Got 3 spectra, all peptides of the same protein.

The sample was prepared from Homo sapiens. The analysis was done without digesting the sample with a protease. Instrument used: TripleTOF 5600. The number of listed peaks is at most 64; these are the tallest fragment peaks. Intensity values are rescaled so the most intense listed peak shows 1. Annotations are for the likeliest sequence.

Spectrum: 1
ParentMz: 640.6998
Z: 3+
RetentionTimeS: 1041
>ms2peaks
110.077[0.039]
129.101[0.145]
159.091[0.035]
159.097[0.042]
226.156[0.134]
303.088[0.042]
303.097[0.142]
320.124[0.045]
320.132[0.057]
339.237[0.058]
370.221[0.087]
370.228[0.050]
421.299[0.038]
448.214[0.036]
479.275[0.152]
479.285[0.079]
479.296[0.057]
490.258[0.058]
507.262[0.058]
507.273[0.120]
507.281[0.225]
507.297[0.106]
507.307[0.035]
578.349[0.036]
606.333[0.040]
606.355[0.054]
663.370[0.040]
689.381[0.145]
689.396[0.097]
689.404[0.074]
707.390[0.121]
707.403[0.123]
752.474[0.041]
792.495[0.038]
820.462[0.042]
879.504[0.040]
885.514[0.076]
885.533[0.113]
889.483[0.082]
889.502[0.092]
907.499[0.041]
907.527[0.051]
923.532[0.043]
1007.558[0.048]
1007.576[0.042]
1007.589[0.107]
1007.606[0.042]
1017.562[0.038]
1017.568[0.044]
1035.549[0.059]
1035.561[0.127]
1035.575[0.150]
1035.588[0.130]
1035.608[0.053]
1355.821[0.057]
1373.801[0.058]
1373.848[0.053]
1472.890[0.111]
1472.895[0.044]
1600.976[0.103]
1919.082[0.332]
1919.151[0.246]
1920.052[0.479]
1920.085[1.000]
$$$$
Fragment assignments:
320.124 → y2
448.214 → y3
885.514 → y7
507.297 → y8++
707.403 → y12++
370.221 → b3
507.281 → b4
606.355 → b5
707.390 → b6
907.499 → b8
1035.575 → b9
1373.801 → b12
1472.890 → b13
1600.976 → b14
490.258 → b4-NH3
689.381 → b6-H2O
889.502 → b8-H2O
1017.562 → b9-H2O
479.285 → a4
578.349 → a5
1007.576 → a9
1920.085 → p
339.237 → int(PKI)
159.091 → imm(W)
Assignment: RVNHVTLSQPKIVKWD (confidence 99%)

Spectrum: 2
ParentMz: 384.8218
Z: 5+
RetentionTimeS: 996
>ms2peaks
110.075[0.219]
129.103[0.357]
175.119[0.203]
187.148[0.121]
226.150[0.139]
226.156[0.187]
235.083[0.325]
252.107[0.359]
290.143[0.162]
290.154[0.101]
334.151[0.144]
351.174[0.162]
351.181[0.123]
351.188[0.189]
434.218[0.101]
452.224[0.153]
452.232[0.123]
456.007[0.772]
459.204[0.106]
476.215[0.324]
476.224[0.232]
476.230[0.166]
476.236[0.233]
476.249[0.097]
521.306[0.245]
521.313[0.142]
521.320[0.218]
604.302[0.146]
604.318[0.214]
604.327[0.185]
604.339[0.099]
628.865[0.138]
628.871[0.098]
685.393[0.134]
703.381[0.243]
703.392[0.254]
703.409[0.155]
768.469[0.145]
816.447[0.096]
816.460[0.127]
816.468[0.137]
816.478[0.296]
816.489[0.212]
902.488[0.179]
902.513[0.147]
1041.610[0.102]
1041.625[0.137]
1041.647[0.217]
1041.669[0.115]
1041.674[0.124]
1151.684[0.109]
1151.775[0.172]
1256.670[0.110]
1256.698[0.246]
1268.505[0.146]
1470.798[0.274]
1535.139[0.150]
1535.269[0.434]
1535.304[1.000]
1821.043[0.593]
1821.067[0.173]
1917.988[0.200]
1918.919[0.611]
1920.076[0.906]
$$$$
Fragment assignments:
175.119 → y1
290.143 → y2
476.224 → y3
604.318 → y4
703.392 → y5
816.468 → y6
1041.625 → y8
521.313 → y8++
1256.698 → y10
628.865 → y10++
685.393 → y11++
1821.043 → y15
351.181 → b3
459.204 → y3-NH3
1151.684 → y9-H2O
902.488 → y15-NH3++
334.151 → b3-NH3
1920.076 → p
351.174 → int(NHV)
452.224 → int(NHVT)
Assignment: VNHVTLSQPKIVKWDR (confidence 98%)

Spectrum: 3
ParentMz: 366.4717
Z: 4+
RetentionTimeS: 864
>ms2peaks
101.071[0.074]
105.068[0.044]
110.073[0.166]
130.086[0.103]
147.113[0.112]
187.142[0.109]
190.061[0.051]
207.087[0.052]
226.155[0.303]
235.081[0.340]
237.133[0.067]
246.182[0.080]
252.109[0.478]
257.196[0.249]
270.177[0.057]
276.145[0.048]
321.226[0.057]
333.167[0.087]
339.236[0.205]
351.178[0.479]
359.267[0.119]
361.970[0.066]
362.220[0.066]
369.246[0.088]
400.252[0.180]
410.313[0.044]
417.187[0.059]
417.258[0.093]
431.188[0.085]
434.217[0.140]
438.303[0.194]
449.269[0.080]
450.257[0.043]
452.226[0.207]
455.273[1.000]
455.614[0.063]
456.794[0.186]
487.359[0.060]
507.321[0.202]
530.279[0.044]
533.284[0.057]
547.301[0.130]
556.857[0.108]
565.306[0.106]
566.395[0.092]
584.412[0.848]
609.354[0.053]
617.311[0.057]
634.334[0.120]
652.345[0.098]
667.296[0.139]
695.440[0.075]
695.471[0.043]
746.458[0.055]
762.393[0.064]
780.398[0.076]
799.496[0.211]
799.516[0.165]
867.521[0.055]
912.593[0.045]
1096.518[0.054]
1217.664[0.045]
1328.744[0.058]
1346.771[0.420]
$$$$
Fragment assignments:
147.113 → y1
246.182 → y2
359.267 → y3
487.359 → y4
584.412 → y5
799.496 → y7
400.252 → y7++
912.593 → y8
456.794 → y8++
507.321 → y9++
556.857 → y10++
417.258 → y11+++
455.273 → y12+++
351.178 → b3
276.145 → b5++
609.354 → b11++
130.086 → y1-NH3
695.440 → y6-NH3
1346.771 → y12-NH3
333.167 → b3-H2O
533.284 → b5-H2O
361.970 → p-H2O++++
362.220 → p-NH3++++
226.155 → int(PK)
237.133 → int(HV)
252.109 → int(NH)
339.236 → int(PKI)
452.226 → int(NHVT)
101.071 → imm(Q)
110.073 → imm(H)
Assignment: VNHVTLSQPKIVK (confidence 99%)

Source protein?
Beta-2-microglobulin (B2M, P61769).

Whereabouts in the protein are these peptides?
RVNHVTLSQPKIVKWD (101-116), VNHVTLSQPKIVK (102-114), VNHVTLSQPKIVKWDR (102-117).

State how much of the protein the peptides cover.
Together they cover 17 out of 119 residues (14%).